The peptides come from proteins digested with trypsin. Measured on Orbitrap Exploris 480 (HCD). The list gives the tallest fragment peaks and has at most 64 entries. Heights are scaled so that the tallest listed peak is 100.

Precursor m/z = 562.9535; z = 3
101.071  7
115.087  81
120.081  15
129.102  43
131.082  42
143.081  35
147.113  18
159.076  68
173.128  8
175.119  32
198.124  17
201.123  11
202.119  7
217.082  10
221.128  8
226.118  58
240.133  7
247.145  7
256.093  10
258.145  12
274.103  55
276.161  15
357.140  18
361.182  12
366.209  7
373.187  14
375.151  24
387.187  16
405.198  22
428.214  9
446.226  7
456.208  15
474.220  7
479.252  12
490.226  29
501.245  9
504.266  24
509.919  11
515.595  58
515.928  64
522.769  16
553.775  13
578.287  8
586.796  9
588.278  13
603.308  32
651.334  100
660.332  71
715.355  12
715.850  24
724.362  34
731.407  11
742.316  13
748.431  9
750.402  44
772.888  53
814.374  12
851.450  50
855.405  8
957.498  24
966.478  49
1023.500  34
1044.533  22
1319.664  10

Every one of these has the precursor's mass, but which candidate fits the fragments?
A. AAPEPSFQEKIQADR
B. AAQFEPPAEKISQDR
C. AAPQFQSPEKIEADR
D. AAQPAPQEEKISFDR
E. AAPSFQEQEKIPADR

C, namely AAPQFQSPEKIEADR. The b and y ion matches total 6 for A, 3 for B, 17 for C, 6 for D and 6 for E.

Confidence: 0.99
Marked peaks:
a2	115.087
y11++	660.332
y13+++ isotope	515.928
internal-PQ	226.118
y13+++	515.595
y13++	772.888
b2	143.081
y12++	724.362
y5	603.308
y1	175.119
y4	490.226
y8	957.498
y12-NH3++	715.850
y9	1044.533
internal-PQ-CO	198.124
y9++	522.769
F immonium	120.081
internal-PQF	373.187
internal-PQFQS	588.278
y3	361.182
y8++	479.252
y12-H2O++	715.355
internal-EK	258.145
y6	731.407
y11	1319.664
y10++	586.796
internal-PQFQ	501.245
y10-NH3++	578.287
y6++	366.209
Q immonium	101.071
b3	240.133
Probably co-isolated: TGDTVFVEEK, charge 2, m/z 562.78; its peaks: y1 147.113, b2 159.076, b3 274.103, b4 375.151, y3 405.198, b5 474.220, y4 504.266, y5 651.334, y6 750.402, y7 851.450, y8 966.478, y9 1023.500